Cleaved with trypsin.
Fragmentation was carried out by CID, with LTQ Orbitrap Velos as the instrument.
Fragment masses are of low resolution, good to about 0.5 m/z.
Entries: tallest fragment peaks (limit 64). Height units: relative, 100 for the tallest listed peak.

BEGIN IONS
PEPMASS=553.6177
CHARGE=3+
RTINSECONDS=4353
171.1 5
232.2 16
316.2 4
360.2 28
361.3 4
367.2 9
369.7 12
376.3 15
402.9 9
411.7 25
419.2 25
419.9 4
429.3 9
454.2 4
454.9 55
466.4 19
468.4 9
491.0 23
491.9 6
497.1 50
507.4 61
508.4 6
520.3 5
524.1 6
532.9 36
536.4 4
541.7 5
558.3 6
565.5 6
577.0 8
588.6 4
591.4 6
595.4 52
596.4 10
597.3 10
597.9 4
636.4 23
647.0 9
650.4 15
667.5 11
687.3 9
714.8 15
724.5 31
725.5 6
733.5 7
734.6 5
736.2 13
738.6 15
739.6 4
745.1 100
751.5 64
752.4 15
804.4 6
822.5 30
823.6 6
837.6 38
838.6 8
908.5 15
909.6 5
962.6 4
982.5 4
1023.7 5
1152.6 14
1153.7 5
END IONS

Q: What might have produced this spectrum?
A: VAPVVEEIADEFQGR, probability 99%

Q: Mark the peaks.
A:
ion	m/z
b2	171.1
y2	232.2
y3	360.2
y3 M+1	361.3
b4	367.2
y6^2+	376.3
y7-H2O^2+	402.9
y7^2+	411.7
b8^2+	419.2
b9^2+	454.9
b5	466.4
y8^2+	468.4
y4	507.4
y4 M+1	508.4
y9^2+	532.9
b11^2+	577.0
b6	595.4
b6 M+1	596.4
y10^2+	597.3
y5	636.4
y11^2+	647.0
b12^2+	650.4
b13^2+	714.8
b7	724.5
b7 M+1	725.5
y6-H2O	733.5
y13-H2O^2+	736.2
y13^2+	745.1
y6	751.5
y6 M+1	752.4
y7-H2O	804.4
y7	822.5
y7 M+1	823.6
b8	837.6
b8 M+1	838.6
b9	908.5
b9 M+1	909.6
b10	1023.7
b11	1152.6
b11 M+1	1153.7

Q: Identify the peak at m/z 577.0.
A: mz=577.0; ion=b11^2+; description=the first 11 residues (VAPVVEEIADE), charge 2+